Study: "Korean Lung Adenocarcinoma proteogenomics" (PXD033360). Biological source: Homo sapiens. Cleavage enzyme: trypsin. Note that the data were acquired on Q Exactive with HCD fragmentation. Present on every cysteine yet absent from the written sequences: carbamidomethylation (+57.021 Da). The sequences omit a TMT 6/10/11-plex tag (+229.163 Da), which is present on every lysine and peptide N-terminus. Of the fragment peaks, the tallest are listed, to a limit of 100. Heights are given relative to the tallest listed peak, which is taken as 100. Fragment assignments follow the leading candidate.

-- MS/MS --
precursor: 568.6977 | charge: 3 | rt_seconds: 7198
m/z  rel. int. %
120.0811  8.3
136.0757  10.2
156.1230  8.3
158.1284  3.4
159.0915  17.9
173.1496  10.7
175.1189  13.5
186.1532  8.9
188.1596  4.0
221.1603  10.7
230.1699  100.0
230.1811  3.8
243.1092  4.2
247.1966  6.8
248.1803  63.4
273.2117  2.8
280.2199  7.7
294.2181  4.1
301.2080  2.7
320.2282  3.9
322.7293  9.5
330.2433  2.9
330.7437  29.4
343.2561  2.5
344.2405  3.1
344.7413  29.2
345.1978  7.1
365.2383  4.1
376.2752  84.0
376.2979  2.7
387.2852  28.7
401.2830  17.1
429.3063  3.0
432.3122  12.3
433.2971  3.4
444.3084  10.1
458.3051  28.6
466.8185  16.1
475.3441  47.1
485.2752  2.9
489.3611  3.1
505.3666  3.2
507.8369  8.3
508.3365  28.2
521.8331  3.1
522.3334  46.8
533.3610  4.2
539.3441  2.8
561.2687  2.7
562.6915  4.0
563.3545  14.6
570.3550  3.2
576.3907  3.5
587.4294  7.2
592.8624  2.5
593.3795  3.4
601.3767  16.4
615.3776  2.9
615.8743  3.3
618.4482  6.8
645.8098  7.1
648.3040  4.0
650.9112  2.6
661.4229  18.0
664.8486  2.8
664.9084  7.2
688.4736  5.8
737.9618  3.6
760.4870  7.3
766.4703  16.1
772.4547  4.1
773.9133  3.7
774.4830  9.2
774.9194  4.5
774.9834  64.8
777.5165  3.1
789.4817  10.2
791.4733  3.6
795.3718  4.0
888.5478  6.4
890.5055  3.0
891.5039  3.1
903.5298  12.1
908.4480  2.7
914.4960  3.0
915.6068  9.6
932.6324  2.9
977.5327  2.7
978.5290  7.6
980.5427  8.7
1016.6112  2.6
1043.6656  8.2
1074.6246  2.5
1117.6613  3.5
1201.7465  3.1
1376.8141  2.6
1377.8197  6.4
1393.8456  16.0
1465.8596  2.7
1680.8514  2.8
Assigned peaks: 159.09 imm. W; 230.17 cleaved tag; 294.22 b1²⁺; 344.74 b2²⁺; 376.28 y1; 401.28 b3²⁺; 458.31 b4²⁺; 475.34 y2; 522.33 b5²⁺; 562.69 parent-H2O³⁺; 587.43 b1; 615.38 b6²⁺; 615.87 b6²⁺ iso1; 661.42 y3; 664.91 b7²⁺; 688.47 b2; 772.45 y4-NH3; 789.48 y4; 903.53 y5; 915.61 b4; 1016.61 y6; 1043.67 b5; 1117.66 y7
Likeliest peptide: KTINQWVK
Confidence: firm
Modifications: only the fixed ones
Molecular formula: C71[13C]12H137N16[15N]3O18
Calculated mass: 1703.0703 Da
Precursor error: +0.6 ppm
Bonds covered: 7 of 7
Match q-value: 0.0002
From protein: Leukocyte elastase inhibitor (SERPINB1, P30740)
Taxon: Homo sapiens
Measured neutral mass: 1703.071 Da
Residues the ladder does not order: none